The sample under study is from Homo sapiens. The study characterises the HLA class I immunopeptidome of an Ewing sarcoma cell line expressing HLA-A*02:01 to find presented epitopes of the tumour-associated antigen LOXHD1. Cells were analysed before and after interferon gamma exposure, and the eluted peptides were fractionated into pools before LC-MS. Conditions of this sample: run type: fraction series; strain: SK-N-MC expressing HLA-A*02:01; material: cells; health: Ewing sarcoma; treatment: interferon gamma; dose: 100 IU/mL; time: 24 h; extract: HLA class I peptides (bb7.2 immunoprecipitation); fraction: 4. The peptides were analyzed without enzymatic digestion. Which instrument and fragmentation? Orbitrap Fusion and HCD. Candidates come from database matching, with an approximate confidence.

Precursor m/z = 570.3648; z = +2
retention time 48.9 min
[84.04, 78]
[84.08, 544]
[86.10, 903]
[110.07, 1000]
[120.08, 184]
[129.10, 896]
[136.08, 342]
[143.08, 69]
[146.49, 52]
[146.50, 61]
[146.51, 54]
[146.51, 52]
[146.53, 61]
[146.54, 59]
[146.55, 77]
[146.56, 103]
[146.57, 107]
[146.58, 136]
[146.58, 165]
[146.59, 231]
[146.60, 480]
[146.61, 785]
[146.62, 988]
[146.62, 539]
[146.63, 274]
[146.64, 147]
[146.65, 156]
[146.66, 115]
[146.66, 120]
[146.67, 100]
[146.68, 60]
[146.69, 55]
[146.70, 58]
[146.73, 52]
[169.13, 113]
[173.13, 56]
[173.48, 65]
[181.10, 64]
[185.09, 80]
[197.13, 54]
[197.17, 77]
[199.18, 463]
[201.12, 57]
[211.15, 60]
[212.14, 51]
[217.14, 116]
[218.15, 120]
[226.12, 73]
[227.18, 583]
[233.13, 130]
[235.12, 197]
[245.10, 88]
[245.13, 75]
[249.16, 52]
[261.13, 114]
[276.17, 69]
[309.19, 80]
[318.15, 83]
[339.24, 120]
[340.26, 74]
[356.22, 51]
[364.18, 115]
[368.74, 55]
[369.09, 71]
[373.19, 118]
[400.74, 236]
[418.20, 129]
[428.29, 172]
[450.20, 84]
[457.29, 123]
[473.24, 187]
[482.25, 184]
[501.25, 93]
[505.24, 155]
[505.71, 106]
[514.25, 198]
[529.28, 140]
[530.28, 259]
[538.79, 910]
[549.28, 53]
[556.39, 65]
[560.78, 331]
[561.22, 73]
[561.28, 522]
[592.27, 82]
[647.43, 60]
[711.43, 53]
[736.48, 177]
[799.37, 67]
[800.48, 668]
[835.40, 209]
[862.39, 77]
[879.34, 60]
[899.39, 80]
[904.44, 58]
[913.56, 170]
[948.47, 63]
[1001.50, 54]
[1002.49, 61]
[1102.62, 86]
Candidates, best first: {"LLLPM[Oxidation]KPLKA": "fairly high"}
Explained intensity: 24% | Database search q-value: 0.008 | Precursor neutral mass: 1138.715 Da | Residues the ladder does not order: P4-M5, P7-L8, K9-A10
Annotation:
imm K-NH3	84.08
imm L/I	86.10
a2	199.18
y2-NH3	201.12
y2	218.15
b2	227.18
b3	340.26
y7-CH4SO++	368.74
y7++	400.74
y4	428.29
y8++	457.29
y5	556.39
y7-CH4SO	736.48
y7	800.48
y8	913.56